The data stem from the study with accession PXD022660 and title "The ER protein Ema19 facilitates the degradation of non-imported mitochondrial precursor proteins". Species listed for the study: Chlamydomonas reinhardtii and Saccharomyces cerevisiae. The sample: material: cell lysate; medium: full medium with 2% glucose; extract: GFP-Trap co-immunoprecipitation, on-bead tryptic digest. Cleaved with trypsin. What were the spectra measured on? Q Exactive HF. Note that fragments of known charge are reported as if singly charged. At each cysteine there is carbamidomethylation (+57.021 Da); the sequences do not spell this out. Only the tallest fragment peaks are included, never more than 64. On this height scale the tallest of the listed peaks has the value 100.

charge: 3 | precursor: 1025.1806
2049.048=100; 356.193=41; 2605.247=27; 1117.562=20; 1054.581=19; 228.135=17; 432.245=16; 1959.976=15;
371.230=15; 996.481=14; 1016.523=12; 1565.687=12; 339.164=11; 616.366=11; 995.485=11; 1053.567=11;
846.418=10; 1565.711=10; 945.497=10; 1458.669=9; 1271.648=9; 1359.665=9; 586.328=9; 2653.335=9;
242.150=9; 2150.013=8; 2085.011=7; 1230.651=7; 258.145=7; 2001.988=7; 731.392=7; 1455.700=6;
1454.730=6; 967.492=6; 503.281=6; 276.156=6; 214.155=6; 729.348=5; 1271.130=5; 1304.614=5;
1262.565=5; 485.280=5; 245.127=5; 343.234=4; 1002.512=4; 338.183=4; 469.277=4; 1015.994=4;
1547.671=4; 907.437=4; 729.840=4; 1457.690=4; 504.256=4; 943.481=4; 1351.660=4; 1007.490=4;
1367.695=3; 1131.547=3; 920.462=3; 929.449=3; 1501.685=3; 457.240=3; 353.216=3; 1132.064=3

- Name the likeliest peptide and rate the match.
  NLQLGGTQIM[Oxidation]YNNGVSHLTAVDDLAGVEK [99%]

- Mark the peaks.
  356.193,b3+
2605.247,y25+
1117.562,y11+
228.135,b2+
432.245,y4+
1016.523,y10+
339.164,b3-NH3+
616.366,y6+
846.418,y8+
945.497,y9+
1359.665,y26++
242.150,int. LQ
2085.011,y20-CH4SO+
1230.651,y12+
258.145,y2-H2O+
2001.988,y19+
731.392,y7+
1455.700,b28-NH3++
1454.730,y14+
503.281,y5+
276.156,y2+
214.155,int. LQ-CO
485.280,y5-H2O+
338.183,b3-H2O+
469.277,b4+
1367.695,y13+
1131.547,y21++

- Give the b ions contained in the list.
  b2, b3 and b4.

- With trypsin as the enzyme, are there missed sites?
  Count: 0.